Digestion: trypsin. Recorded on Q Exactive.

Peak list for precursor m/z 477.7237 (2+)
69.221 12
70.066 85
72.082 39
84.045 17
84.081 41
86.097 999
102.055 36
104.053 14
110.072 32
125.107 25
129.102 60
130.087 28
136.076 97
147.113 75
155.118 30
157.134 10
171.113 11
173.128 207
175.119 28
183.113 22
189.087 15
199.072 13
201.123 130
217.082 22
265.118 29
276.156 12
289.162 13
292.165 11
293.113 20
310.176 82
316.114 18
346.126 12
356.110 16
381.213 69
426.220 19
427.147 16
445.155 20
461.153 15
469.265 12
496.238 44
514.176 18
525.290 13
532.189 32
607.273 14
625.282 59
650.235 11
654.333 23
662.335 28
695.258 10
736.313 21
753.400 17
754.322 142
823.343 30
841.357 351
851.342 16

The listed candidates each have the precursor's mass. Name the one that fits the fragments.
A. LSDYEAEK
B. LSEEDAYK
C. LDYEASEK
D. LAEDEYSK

LSEEDAYK, listed as B. b and y ions matched in the spectrum: 5 for A, 8 for B, 3 for C and 2 for D.

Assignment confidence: 99%
Interpreted peaks: y1+ (147.113), y2+ (310.176), y3+ (381.213), y4+ (496.238), y5+ (625.282), y6+ (754.322), y7+ (841.357), b2+ (201.123), y1-H2O+ (129.102), y1-NH3+ (130.087), y2-H2O+ (292.165), y5-H2O+ (607.273), y6-H2O+ (736.313), y7-H2O+ (823.343), b2-H2O+ (183.113), a2+ (173.128), internal-SE-CO (189.087), internal-SE-H2O (199.072), internal-SE (217.082), internal-EDA (316.114), internal-SEE (346.126), internal-EEDA (445.155), internal-SEED (461.153), immonium E-H2O (84.045), immonium K-NH3 (84.081), immonium L/I (86.097), immonium E (102.055), immonium Y (136.076)